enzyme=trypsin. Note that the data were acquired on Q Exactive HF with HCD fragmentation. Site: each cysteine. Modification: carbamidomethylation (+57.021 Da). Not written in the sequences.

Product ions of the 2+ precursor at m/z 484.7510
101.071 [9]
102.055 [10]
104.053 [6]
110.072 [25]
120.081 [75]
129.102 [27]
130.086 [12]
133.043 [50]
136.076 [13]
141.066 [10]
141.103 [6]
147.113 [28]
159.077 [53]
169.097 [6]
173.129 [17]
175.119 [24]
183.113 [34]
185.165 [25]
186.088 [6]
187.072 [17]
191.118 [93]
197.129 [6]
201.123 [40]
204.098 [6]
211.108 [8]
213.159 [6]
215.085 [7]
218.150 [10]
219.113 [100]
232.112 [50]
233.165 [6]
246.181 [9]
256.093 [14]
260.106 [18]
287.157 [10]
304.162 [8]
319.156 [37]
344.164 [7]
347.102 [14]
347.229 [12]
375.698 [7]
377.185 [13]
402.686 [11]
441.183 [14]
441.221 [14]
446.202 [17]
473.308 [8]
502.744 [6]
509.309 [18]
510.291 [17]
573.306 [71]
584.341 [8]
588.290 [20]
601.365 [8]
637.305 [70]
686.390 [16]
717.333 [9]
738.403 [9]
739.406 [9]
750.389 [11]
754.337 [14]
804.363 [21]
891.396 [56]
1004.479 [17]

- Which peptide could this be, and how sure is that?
  AFLPVM(+15.99)M(+15.99)K (0.99)

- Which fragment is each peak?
  y(1) 147.113, y(3) 441.183, y(5) 637.305, y(5)^2 319.156, y(6) 750.389, y(6)^2 375.698, b(2) 219.113, y(1)-18 129.102, y(1)-17 130.086, y(3)-64 377.185, y(5)-64 573.306, y(5)-64^2 287.157, y(6)-64 686.390, a(2) 191.118, internal PVM(+15.99) 344.164, imm(M) 104.053, imm(F) 120.081
Another precursor seems to contribute: DACVISSEFHER (3+), giving y(1) 175.119, b(2) 187.072, y(2) 304.162, b(3) 347.102, y(3) 441.221, y(4) 588.290, y(5) 717.333, y(6) 804.363, y(7) 891.396, y(8) 1004.479